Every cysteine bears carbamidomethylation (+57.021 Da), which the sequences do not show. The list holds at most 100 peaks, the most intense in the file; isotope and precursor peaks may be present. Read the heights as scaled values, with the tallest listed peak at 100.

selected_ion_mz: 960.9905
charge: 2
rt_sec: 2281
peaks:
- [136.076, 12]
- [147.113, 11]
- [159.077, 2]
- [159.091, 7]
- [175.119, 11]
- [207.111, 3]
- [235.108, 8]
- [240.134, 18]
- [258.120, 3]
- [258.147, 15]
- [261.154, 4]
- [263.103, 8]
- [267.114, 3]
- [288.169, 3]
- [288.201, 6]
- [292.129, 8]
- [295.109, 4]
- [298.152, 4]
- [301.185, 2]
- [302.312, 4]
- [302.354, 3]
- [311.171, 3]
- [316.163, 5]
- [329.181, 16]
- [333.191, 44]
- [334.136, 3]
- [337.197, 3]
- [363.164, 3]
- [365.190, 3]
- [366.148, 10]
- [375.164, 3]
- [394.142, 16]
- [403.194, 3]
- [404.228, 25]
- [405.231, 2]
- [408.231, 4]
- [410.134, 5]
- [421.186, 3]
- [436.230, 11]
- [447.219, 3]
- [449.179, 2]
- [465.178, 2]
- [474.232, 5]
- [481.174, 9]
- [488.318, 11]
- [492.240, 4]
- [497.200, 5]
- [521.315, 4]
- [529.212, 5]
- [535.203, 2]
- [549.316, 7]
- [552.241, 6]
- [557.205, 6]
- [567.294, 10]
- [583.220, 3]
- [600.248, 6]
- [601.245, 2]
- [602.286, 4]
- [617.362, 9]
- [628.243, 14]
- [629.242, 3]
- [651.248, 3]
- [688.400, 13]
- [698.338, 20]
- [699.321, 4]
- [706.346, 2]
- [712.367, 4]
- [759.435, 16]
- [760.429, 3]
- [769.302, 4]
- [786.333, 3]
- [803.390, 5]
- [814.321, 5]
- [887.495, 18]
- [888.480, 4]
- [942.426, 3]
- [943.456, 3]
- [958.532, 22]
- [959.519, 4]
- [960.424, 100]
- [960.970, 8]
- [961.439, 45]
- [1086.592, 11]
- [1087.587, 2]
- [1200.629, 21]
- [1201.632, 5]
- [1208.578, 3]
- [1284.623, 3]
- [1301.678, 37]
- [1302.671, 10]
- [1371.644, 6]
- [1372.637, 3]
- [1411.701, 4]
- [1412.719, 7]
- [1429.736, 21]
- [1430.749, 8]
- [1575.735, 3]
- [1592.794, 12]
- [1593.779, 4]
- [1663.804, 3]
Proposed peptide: ASVAYQTNQAQAAESLLR
Certainty: 0.99
Mods: none | Molecular formula: C81H133N25O29 | Mass error: -1.9 ppm | Intensity explained: 39% | Backbone bonds with an ion: 15 of 17 | Precursor neutral mass: 1919.966 Da
Labelled peaks:
imm Y: 136.076
b2: 159.077
y1: 175.119
internal AY-CO: 207.111
internal AY: 235.108
b3-H2O: 240.134
b3: 258.147
y2: 288.201
internal YQ: 292.129
a4: 301.185
b4-H2O: 311.171
b4: 329.181
internal AYQ: 363.164
b5-H2O: 474.232
y4: 488.318
b5: 492.240
b6-H2O: 602.286
y5: 617.362
y6: 688.400
y7: 759.435
y8: 887.495
y9: 958.532
y10: 1086.592
y10 isotope: 1087.587
y11: 1200.629
y11 isotope: 1201.632
y12: 1301.678
y12 isotope: 1302.671
y13-NH3: 1412.719
y13: 1429.736
y13 isotope: 1430.749
y14: 1592.794

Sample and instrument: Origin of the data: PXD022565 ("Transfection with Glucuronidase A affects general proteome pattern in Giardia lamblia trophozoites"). Taxon: Giardia duodenalis assemblage B. Sample details: strain: WBC6; material: trophozoites; genotype: wild type (untransfected); medium: modified TYI-S-33. Digestion enzyme: trypsin. Recorded with HCD fragmentation (instrument: Q Exactive HF).